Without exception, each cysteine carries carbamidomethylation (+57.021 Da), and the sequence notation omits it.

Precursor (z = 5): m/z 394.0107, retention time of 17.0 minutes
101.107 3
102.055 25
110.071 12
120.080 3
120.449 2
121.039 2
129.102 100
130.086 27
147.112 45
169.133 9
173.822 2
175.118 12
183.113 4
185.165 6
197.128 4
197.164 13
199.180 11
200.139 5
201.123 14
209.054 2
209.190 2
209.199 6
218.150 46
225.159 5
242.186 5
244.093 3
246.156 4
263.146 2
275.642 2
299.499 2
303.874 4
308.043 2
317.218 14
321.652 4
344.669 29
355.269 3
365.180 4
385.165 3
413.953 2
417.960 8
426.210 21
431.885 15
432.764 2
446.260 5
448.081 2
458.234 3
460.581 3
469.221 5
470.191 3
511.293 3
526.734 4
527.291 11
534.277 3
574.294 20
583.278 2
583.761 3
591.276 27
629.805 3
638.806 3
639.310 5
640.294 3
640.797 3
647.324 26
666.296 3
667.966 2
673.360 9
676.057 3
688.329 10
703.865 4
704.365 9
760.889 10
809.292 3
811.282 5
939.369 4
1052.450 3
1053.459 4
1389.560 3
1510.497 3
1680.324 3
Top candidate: KIIKDGEQHEDLNEVAK [99%]
PTMs: none; Molecular formula: C84H140N24O30; Precursor mass error: +0.2 ppm; Cleavages seen: 8 of 16; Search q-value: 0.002; Organism: Homo sapiens; Observed mass: 1965.017 Da
Peaks accounted for: 147.112 is y1, 218.150 is y2, 317.218 is y3, 446.260 is y4, 242.186 is b2, 355.269 is b3, 647.324 is b11++, 431.885 is b11+++, 703.865 is b12++, 760.889 is b13++, 129.102 is y1-H2O, 130.086 is y1-NH3, 200.139 is y2-H2O, 201.123 is y2-NH3, 583.278 is y10-NH3++, 225.159 is b2-NH3, 169.133 is b3-H2O++, 638.806 is b11-NH3++, 101.107 is a1, 102.055 is imm(E), 110.071 is imm(H)

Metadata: Taxon: Homo sapiens. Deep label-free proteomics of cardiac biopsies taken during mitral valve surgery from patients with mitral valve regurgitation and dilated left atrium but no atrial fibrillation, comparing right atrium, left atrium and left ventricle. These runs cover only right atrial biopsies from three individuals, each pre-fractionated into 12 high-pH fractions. The sample: material: right atrium biopsy; clinical group: mitral valve regurgitation; fraction: 12. Proteins were cut into peptides with trypsin. Instrument: Q Exactive; fragmentation: HCD.